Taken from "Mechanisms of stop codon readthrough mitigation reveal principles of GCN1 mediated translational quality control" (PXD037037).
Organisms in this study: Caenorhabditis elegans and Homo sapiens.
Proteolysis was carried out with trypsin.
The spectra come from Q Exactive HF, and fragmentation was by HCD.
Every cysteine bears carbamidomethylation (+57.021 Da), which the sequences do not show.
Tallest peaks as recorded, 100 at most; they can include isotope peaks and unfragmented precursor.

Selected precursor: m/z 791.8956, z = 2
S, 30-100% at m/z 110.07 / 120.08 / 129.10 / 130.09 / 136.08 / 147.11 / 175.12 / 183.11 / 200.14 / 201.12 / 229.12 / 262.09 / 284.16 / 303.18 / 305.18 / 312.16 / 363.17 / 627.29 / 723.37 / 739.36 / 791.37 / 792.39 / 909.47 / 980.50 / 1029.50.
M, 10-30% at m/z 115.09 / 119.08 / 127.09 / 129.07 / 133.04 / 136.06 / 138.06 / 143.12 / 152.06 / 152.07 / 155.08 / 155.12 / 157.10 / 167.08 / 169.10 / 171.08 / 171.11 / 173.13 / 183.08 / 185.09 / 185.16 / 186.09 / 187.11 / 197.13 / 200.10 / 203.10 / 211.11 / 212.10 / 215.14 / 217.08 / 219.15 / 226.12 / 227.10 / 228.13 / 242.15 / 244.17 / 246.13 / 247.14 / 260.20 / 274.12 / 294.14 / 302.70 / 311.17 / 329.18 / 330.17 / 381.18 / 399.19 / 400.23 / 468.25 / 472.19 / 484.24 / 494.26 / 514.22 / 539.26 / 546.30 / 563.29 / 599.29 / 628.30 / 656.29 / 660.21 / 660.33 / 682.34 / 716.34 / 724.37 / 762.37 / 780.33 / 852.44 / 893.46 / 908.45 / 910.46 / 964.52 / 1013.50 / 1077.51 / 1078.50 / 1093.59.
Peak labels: 147.11 is y(1) +K; 305.18 is y(3) +GT; 468.25 is y(4) +Y; 682.34 is y(6) +P[Oxidation]T; 739.36 is y(7) +G; 852.44 is y(8) +I; 909.47 is y(9) +G; 980.50 is y(10) +A; 1093.59 is y(11) +I; 229.12 is b(2) +EV; 330.17 is b(3) +T; 129.10 is y(1)-H2O; 130.09 is y(1)-NH3; 211.11 is b(2)-H2O; 312.16 is b(3)-H2O; 472.19 is b(4)-H2O; 201.12 is a(2); 228.13 is int GIG; 242.15 is int IAG; 284.16 is int IGP[Oxidation]; 133.04 is immonium C(cam); 136.08 is immonium Y
Shortlist: {"EVTCIAGIGP[Oxidation]TYGTK": "70%"}
Neutral mass: 1581.777 Da